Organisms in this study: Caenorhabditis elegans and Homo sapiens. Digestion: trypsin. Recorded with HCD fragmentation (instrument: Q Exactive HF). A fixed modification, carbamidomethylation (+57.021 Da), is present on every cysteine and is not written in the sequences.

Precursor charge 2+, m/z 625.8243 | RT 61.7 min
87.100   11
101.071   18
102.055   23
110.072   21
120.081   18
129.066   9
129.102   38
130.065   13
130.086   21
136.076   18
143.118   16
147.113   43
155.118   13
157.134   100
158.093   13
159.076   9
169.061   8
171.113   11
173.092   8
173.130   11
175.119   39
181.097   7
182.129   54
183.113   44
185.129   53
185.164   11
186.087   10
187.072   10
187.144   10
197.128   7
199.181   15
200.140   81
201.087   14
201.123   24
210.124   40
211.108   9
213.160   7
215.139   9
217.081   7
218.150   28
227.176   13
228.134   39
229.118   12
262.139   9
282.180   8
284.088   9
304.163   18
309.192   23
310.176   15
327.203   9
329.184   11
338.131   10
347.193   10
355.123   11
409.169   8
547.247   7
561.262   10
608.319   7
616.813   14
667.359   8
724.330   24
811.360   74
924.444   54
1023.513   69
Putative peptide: QVVLSYQEER
ID confidence: very high, 99%
Modified residues: none | Formula: C54H87N15O19 | Theoretical neutral mass: 1249.6303 Da | Share of listed intensity explained: 50% | Backbone bonds with an ion: 7 of 9 | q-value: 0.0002 | Protein: Uncharacterized protein (CELE_F44G4.3, Q20413) | Protein positions: 86-95 | Organism: Caenorhabditis elegans | Observed mass: 1249.634 Da
Identified fragments:
ion	m/z
a1	101.071
immonium E	102.055
immonium Y	136.076
y1-NH3	158.093
internal LS-CO	173.130
y1	175.119
internal LS-H2O	183.113
internal VL-CO	185.164
a2	200.140
internal LS	201.123
b2-H2O	210.124
b2-NH3	211.108
internal VL	213.160
b2	228.134
y2	304.163
b3-H2O	309.192
b3-NH3	310.176
b3	327.203
y4	561.262
precursor-H2O 2+	616.813
y5	724.330
y6	811.360
y7	924.444
y8	1023.513